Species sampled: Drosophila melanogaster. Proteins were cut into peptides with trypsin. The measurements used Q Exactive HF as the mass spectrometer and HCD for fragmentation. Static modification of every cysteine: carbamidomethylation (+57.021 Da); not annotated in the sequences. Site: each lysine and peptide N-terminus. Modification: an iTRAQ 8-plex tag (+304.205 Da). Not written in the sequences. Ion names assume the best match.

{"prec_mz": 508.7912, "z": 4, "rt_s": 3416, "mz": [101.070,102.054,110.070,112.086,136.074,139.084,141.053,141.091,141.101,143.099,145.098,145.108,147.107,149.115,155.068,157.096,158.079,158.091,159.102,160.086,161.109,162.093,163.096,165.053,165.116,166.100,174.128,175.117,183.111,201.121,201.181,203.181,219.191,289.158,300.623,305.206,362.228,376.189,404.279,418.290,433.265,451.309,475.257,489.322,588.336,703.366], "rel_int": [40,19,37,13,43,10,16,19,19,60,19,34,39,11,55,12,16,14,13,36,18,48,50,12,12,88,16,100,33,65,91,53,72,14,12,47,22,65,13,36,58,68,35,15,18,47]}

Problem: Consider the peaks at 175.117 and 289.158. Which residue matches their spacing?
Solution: The gap amounts to 114.041; the matching residue is asparagine (N) at residue mass 114.043.

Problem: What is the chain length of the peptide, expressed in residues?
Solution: The peptide is 13 residues long.

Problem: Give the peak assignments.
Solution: 175.117 y1 | 289.158 y2 | 376.189 y3 | 475.257 y4 | 588.336 y5 | 703.366 y6 | 362.228 b1 | 433.265 b2 | 158.091 y1-NH3 | 112.086 imm. R-NH3 | 305.206 tag ion

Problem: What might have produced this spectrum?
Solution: GAAKS(+79.97)LLDLVSNR
Match probability: 0.99

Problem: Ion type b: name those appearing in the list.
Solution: b1 and b2.

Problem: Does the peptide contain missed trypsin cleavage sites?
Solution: 1 in total, after K4.

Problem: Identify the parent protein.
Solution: HDC01001 (Sfp26Ad, Q6IHT7), residues 69 to 81 (not unique: other genes encoding it, 1).

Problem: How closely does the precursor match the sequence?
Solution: m/z (calc) = 508.7908; error = +0.9 ppm.